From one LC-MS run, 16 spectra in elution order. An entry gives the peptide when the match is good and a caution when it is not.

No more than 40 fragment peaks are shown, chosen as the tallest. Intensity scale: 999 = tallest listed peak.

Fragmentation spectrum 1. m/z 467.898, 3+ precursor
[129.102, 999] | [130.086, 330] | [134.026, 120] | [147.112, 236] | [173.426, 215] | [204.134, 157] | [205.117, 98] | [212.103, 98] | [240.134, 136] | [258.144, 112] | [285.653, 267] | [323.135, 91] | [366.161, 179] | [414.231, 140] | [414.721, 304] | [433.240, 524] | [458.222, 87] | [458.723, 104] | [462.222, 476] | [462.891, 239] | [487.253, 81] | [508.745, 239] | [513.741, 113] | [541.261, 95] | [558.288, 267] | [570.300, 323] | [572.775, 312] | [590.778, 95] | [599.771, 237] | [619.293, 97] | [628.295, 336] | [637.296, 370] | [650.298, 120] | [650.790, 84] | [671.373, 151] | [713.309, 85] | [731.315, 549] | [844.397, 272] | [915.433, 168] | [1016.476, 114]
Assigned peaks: 129.10 [y1-H2O] | 130.09 [y1-NH3] | 147.11 [y1] | 204.13 [y2] | 240.13 [b2-H2O] | 258.14 [b2] | 285.65 [y6 2+] | 366.16 [y7 2+] | 433.24 [y5] | 458.22 [y9 2+] | 462.22 [prec-NH3 3+] | 487.25 [b5] | 508.75 [y10 2+] | 513.74 [b10 2+] | 541.26 [b6-NH3] | 558.29 [b6] | 570.30 [y6] | 572.78 [y12 2+] | 590.78 [b12-H2O 2+] | 628.30 [b13 2+] | 637.30 [y13 2+] | 671.37 [b7] | 713.31 [y7-H2O] | 731.32 [y7] | 844.40 [y8] | 915.43 [y9] | 1016.48 [y10]
Peptide: KEGATAIC[+58.0055]HGATGK
Reliability: fairly confident, 90%

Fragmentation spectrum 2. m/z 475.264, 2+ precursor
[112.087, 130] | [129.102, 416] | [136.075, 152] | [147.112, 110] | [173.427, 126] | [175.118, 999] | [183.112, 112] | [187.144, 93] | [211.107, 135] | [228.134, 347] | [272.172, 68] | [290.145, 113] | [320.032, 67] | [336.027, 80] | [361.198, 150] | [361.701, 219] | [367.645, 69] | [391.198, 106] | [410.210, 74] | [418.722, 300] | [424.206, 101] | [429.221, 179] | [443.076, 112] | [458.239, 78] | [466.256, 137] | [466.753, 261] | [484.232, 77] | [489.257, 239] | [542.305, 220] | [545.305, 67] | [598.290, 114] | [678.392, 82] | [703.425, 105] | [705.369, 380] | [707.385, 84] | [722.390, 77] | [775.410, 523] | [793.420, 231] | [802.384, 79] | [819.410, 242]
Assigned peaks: 112.09 [imm(R-NH3)] | 136.08 [imm(Y)] | 175.12 [y1] | 211.11 [b2-NH3] | 228.13 [b2] | 290.15 [y2] | 361.70 [y5 2+] | 391.20 [b3] | 410.21 [y6-NH3 2+] | 418.72 [y6 2+] | 429.22 [y3-NH3] | 466.26 [prec-H2O 2+] | 466.75 [prec-NH3 2+] | 542.31 [y4-NH3] | 705.37 [y5-NH3] | 722.39 [y5] | 775.41 [b6] | 819.41 [y6-NH3]
Peptide: LNYLRDR
Reliability: fairly confident, 90%
Residues the ladder does not order: L4-R5

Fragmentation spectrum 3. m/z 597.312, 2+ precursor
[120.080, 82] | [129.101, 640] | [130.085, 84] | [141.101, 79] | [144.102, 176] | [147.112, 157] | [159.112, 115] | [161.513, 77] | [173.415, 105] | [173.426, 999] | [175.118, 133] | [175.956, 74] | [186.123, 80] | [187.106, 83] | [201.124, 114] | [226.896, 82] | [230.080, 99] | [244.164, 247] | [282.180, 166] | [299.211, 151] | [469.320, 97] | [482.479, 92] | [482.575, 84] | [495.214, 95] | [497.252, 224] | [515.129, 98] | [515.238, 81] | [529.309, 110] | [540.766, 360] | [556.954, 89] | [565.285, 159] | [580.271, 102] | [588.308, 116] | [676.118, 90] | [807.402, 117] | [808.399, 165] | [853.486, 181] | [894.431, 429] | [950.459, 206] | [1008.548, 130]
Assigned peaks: 129.10 [y1-H2O] | 130.09 [y1-NH3] | 147.11 [y1] | 201.12 [b2] | 244.16 [y2] | 282.18 [b3-H2O] | 497.25 [y8 2+] | 529.31 [y4] | 540.77 [y9 2+] | 588.31 [prec-H2O 2+] | 807.40 [y6] | 894.43 [y7] | 950.46 [b8]
Peptide: LSVSYDREPK
Reliability: confident, 99%
Residues the ladder does not order: Y5-D6, R7-E8

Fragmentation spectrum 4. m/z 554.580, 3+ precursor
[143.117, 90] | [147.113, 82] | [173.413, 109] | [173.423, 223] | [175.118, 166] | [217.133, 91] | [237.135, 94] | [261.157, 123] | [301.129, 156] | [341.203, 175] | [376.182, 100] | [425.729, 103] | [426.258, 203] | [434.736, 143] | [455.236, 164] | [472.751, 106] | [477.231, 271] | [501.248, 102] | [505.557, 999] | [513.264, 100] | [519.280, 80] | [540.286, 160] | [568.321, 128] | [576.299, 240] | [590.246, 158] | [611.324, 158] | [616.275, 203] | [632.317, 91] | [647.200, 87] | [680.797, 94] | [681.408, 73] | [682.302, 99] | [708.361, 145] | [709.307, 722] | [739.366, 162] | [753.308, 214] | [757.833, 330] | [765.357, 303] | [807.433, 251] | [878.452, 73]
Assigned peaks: 175.12 [y1] | 217.13 [a2] | 425.73 [y7-H2O 2+] | 434.74 [y7 2+] | 505.56 [y13 3+] | 540.29 [y4] | 611.32 [y5] | 616.28 [y10 2+] | 647.20 [int PGESC[+58.0055]D] | 680.80 [y11 2+] | 709.31 [y12 2+] | 757.83 [y13 2+]
Peptide: FPGESC[+58.0055]DEKAHIDR
Reliability: fairly confident, 90%

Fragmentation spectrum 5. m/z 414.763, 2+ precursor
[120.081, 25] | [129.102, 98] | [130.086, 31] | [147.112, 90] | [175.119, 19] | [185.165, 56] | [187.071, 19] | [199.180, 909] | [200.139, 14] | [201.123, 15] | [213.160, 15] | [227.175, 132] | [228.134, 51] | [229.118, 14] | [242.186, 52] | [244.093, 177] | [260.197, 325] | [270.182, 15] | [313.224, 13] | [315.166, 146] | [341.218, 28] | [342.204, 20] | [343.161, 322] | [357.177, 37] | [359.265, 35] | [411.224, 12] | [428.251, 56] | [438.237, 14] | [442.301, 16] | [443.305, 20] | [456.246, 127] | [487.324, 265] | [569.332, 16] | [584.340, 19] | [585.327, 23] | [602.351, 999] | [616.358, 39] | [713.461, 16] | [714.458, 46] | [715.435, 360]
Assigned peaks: 129.10 [y1-H2O] | 130.09 [y1-NH3] | 147.11 [y1] | 185.17 [int VL-CO] | 187.07 [int DA] | 199.18 [a2] | 201.12 [int ID-CO] | 213.16 [int VL] | 227.18 [b2] | 228.13 [int AGV] | 229.12 [int ID] | 242.19 [y2-H2O] | 244.09 [int DAG] | 260.20 [y2] | 270.18 [int GVL] | 341.22 [int AGVL] | 342.20 [b3] | 343.16 [int DAGV] | 357.18 [int IDAG] | 359.27 [y3] | 487.32 [y5] | 569.33 [b6] | 584.34 [y6-H2O] | 585.33 [y6-NH3] | 602.35 [y6] | 715.44 [y7]
Peptide: IIDAGVLK
Reliability: confident, 99%
Residues the ladder does not order: A4-G5

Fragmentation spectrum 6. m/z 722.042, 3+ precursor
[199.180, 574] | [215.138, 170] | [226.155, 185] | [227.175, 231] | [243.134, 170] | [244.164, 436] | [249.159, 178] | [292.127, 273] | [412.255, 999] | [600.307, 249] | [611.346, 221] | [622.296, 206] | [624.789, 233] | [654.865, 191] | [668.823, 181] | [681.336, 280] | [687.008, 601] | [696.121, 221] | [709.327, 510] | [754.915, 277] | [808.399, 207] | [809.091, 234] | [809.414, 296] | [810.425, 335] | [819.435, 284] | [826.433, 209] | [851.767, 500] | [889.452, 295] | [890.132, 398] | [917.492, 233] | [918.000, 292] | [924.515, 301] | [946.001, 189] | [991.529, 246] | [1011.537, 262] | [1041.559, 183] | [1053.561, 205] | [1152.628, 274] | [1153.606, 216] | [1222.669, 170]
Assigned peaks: 226.16 [y2-H2O] | 244.16 [y2] | 412.26 [y4] | 611.35 [y12 2+] | 654.87 [y13 2+] | 754.92 [y15 2+] | 810.43 [y8-NH3] | 819.44 [b17 2+] | 917.49 [y18 2+] | 918.00 [y18 2+ iso1] | 924.52 [y9] | 946.00 [y19 2+] | 1011.54 [y10]
Peptide: GSEGPVESLSPISPTAKDPAPK
Reliability: fairly confident, 90%
Residues the ladder does not order: G1-E3, P5-E7, S8-L9, P11-I12, P14-K17, P19-A20, P21-K22

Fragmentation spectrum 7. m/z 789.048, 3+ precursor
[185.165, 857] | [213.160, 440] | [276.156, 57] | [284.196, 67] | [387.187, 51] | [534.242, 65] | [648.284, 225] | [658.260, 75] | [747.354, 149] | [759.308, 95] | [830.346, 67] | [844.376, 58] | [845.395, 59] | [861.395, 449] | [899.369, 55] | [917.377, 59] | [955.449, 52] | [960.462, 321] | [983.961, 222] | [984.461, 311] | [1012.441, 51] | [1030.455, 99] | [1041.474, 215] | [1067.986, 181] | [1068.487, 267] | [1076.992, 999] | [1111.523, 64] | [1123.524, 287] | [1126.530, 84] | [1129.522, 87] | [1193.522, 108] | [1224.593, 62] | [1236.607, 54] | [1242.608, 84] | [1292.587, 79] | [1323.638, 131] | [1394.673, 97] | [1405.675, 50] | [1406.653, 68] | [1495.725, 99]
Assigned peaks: 185.17 [a2] | 213.16 [b2] | 276.16 [y2] | 284.20 [b3] | 387.19 [y3-H2O] | 534.24 [y4] | 648.28 [y5] | 747.35 [y6] | 844.38 [y7-NH3] | 861.40 [y7] | 955.45 [y17 2+] | 960.46 [y8] | 983.96 [y18 2+] | 984.46 [y18 2+ iso1] | 1041.47 [y19 2+] | 1067.99 [y20-H2O 2+] | 1068.49 [y20-NH3 2+] | 1076.99 [y20 2+] | 1111.52 [b12-H2O] | 1123.52 [y9] | 1126.53 [y21 2+] | 1129.52 [b12] | 1224.59 [b13-H2O] | 1236.61 [y10] | 1242.61 [b13] | 1323.64 [y11] | 1394.67 [y12] | 1405.68 [b14] | 1495.73 [y13]
Peptide: LVADGGYGHTASLYVNVNEEEK
Reliability: confident, 99%
Residues the ladder does not order: G6-H9, E21-K22

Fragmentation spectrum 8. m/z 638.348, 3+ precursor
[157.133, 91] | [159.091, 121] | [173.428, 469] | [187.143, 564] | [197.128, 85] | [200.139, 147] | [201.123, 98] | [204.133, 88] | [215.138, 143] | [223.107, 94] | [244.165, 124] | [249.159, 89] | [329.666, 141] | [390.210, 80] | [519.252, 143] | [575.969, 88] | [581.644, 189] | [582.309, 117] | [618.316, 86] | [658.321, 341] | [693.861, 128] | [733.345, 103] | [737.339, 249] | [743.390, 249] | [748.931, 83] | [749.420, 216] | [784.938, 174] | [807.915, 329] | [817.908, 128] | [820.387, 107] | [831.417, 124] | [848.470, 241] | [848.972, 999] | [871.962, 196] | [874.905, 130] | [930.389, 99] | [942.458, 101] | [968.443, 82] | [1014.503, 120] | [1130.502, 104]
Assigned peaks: 204.13 [y2] | 581.64 [y15 3+] | 693.86 [y12 2+] | 743.39 [y13 2+] | 807.92 [y14 2+] | 871.96 [y15 2+]
Peptide: GIKEVVFDRGGFIYQGK
Reliability: fairly confident, 90%
Residues the ladder does not order: G1-I2, V6-Q15, G16-K17

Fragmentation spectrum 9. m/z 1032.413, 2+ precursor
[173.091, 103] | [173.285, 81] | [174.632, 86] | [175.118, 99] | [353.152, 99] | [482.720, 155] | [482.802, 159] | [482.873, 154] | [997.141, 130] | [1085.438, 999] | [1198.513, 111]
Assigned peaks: 173.09 [b2] | 175.12 [y1] | 1085.44 [y9] | 1198.51 [y10]
Peptide: TATC[+58.0055]QC[+58.0055]AAIPVC[+58.0055]C[+58.0055]GTAYR
Reliability: tentative, 60%

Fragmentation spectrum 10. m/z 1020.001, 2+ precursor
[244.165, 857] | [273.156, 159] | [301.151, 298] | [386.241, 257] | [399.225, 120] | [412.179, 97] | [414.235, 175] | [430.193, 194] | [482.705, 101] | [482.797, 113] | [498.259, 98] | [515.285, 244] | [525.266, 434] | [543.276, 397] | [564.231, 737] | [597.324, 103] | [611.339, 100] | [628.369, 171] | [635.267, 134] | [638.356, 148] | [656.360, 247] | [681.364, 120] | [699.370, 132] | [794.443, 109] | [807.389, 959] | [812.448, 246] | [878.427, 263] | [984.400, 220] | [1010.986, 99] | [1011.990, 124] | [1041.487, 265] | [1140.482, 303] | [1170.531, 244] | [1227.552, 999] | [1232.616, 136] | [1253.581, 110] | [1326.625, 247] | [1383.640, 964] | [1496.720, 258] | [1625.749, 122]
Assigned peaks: 244.17 [y2] | 301.15 [int GSGV] | 386.24 [a5] | 399.23 [int GVEI] | 414.24 [b5] | 515.29 [a6] | 525.27 [b6-H2O] | 543.28 [b6] | 564.23 [int PSTYD] | 628.37 [a7] | 638.36 [b7-H2O] | 656.36 [b7] | 794.44 [b9-H2O] | 807.39 [y7] | 812.45 [b9] | 878.43 [y8] | 1010.99 [prec-H2O 2+] | 1041.49 [y9] | 1170.53 [y10] | 1227.55 [y11] | 1232.62 [b13] | 1326.63 [y12] | 1383.64 [y13] | 1496.72 [y14]
Peptide: IGSGVEIGVGEYAPSTYDPK
Reliability: confident, 99%
Residues the ladder does not order: I1-V5, P14-D18, P19-K20

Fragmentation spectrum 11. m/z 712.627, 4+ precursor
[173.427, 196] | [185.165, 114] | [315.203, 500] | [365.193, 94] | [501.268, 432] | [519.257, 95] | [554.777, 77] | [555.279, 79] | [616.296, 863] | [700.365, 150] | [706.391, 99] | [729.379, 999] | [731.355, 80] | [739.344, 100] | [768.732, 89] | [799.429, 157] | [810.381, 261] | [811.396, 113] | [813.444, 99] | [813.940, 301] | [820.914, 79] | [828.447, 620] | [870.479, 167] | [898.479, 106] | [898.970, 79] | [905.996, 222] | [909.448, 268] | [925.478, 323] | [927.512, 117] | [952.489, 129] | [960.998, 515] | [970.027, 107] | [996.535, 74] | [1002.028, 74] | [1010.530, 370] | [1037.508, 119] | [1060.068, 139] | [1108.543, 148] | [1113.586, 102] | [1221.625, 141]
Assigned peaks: 315.20 [y3] | 365.19 [y7 2+] | 501.27 [y5] | 519.26 [b9 2+] | 554.78 [b10 2+] | 555.28 [b10 2+ iso1] | 616.30 [y6] | 706.39 [y14 2+] | 729.38 [y7] | 739.34 [b6] | 810.38 [b7] | 813.94 [y16 2+] | 828.45 [y8] | 870.48 [y17 2+] | 906.00 [y18 2+] | 909.45 [b8] | 925.48 [b17 2+] | 927.51 [y9] | 952.49 [b18-NH3 2+] | 961.00 [b18 2+] | 970.03 [y19 2+] | 1002.03 [b19-NH3 2+] | 1010.53 [b19 2+] | 1037.51 [b9] | 1060.07 [b20 2+] | 1108.54 [b10] | 1113.59 [y11] | 1221.63 [b11]
Peptide: YNKGFEAVQALSQGKIDAVVIDGEPAK
Reliability: confident, 99%
Residues the ladder does not order: Y1-E6, S12-Q13, G14-I16, G23-E24, P25-K27

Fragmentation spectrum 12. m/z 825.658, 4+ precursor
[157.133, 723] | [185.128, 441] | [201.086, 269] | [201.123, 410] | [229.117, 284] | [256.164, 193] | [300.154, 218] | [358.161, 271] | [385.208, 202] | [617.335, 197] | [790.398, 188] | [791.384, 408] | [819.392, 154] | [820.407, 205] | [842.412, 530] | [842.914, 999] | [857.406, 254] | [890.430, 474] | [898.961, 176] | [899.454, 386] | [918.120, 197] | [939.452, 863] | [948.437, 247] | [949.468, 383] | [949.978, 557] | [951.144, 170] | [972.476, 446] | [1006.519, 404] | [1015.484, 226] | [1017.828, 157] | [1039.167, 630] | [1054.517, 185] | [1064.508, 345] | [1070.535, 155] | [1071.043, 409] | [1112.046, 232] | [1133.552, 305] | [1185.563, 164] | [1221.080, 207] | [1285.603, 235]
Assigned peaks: 157.13 [a2] | 185.13 [b2] | 201.09 [int AE] | 201.12 [int EV-CO] | 229.12 [int EV] | 256.16 [b3] | 300.15 [int AEV] | 385.21 [b4] | 617.34 [y6] | 819.39 [y8] | 857.41 [y24 3+] | 890.43 [y25 3+] | 939.45 [y26 3+] | 948.44 [y9] | 972.48 [y27 3+] | 1015.48 [y28 3+] | 1039.17 [y29 3+] | 1112.05 [y21 2+] | 1133.55 [y11] | 1185.56 [y22 2+] | 1221.08 [y23 2+] | 1285.60 [y24 2+]
Peptide: AIAEVFVEAM[Oxidation]GEEGKYAELLGKESDTNAGVR
Reliability: fairly confident, 90%
Residues the ladder does not order: A1-I2, G11-L20, G21-K22, S24-D25, T26-R31

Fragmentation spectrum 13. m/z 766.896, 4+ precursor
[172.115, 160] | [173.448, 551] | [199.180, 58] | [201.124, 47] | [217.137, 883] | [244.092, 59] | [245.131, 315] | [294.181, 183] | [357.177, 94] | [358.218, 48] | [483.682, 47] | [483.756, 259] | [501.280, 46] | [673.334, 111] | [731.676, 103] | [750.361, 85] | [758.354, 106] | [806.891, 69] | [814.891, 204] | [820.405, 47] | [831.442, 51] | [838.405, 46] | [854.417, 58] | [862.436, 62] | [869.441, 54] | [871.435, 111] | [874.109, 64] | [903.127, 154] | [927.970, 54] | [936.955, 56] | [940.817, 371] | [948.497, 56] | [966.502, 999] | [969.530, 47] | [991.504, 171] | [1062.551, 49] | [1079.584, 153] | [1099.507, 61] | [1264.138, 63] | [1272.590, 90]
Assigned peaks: 201.12 [int LS] | 217.14 [a2] | 244.09 [int NE] | 245.13 [b2] | 294.18 [y2] | 357.18 [int VEQ] | 358.22 [b3] | 483.76 [y8 2+] | 501.28 [int PFQK] | 673.33 [int PFQKGD] | 750.36 [b13-NH3 2+] | 806.89 [b14-NH3 2+] | 869.44 [y7] | 874.11 [y22 3+] | 903.13 [y23 3+] | 936.96 [b16 2+] | 940.82 [y24 3+] | 948.50 [y8-H2O] | 966.50 [y8] | 1062.55 [y9-NH3] | 1079.58 [y9]
Peptide: MILSETVEQREEALNELIPFQKGDFK
Reliability: fairly confident, 90%
Residues the ladder does not order: M1-I2, E5-E16, F20-D24, F25-K26

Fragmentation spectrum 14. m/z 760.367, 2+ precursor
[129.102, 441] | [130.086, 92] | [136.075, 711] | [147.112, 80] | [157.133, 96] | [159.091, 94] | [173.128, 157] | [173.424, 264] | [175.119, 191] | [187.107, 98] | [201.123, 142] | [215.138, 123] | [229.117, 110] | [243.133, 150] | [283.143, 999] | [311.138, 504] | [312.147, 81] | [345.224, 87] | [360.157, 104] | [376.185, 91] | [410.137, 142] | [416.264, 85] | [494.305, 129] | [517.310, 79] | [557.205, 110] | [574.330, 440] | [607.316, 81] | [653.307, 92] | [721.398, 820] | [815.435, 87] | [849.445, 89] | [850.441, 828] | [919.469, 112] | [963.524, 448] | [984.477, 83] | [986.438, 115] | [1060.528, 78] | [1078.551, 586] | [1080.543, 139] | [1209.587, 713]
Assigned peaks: 136.08 [imm(Y)] | 175.12 [y1] | 201.12 [int DL-CO] | 215.14 [int LE-CO] | 229.12 [int DL] | 243.13 [int LE] | 283.14 [a2] | 311.14 [b2] | 345.22 [y3] | 360.16 [int MDL] | 410.14 [int YMD] | 416.26 [y4] | 517.31 [y5] | 557.21 [b4] | 574.33 [y6] | 721.40 [y7] | 850.44 [y8] | 963.52 [y9] | 1078.55 [y10] | 1209.59 [y11]
Peptide: FYMDLEFGTAGLR
Reliability: confident, 99%
Residues the ladder does not order: F1-Y2, G11-L12

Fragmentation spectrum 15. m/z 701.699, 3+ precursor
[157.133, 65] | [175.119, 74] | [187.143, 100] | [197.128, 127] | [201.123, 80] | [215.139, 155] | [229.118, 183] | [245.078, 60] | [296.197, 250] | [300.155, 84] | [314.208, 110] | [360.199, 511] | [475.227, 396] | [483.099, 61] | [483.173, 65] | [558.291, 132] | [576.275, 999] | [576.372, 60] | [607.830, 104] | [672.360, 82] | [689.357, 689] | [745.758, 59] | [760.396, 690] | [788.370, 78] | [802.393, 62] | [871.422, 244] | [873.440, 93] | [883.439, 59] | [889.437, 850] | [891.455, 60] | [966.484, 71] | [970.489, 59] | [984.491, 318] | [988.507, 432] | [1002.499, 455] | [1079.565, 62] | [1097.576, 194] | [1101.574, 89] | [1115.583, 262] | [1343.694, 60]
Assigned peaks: 175.12 [y1] | 187.14 [a2] | 197.13 [b2-H2O] | 201.12 [int TV] | 215.14 [b2] | 229.12 [int VE] | 245.08 [int ED] | 296.20 [b3-H2O] | 300.16 [int VEA] | 314.21 [b3] | 360.20 [y3] | 475.23 [y4] | 576.28 [y5] | 689.36 [y6] | 760.40 [y7] | 871.42 [y8-H2O] | 889.44 [y8] | 970.49 [y9-H2O] | 984.49 [b9-H2O] | 988.51 [y9] | 1002.50 [b9] | 1097.58 [b10-H2O] | 1115.58 [b10] | 1343.69 [b12]
Peptide: ITVLTTEDEIVEALTDGQR
Reliability: confident, 99%
Residues the ladder does not order: I1-T2, L4-E9, G17-Q18

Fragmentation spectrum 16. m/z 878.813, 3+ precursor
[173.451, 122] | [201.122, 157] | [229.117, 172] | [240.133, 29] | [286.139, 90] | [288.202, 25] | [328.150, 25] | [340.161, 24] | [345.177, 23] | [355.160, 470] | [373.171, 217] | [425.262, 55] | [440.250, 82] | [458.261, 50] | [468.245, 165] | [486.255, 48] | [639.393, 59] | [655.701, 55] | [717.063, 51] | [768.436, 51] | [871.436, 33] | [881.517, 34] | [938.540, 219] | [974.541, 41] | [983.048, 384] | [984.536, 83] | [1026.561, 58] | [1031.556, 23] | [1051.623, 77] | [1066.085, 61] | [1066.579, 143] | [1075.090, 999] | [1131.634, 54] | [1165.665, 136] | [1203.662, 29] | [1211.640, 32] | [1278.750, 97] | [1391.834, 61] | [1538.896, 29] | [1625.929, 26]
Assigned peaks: 201.12 [a2] | 229.12 [b2] | 286.14 [b3] | 288.20 [y2] | 340.16 [int PQN] | 345.18 [a4] | 355.16 [b4-H2O] | 373.17 [b4] | 425.26 [y3] | 458.26 [a5] | 468.25 [b5-H2O] | 486.26 [b5] | 639.39 [y5] | 768.44 [y6] | 881.52 [y7] | 938.54 [y8] | 974.54 [y17-NH3 2+] | 983.05 [y17 2+] | 1026.56 [y18 2+] | 1051.62 [y9] | 1066.09 [y19-H2O 2+] | 1066.58 [y19-NH3 2+] | 1075.09 [y19 2+] | 1131.63 [y20 2+] | 1165.67 [y10] | 1203.66 [y22 2+] | 1278.75 [y11] | 1391.83 [y12] | 1538.90 [y13] | 1625.93 [y14]
Peptide: DLGSIPSPQNSFLLNLGLETLHLR
Reliability: confident, 99%
Residues the ladder does not order: D1-L2, P8-N10, T20-L21, L23-R24

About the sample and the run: Experimental condition: material: cell lysate; treatment: vehicle (DMSO); time: 4 h. Protease for the digest: trypsin. Instrument | Orbitrap Fusion.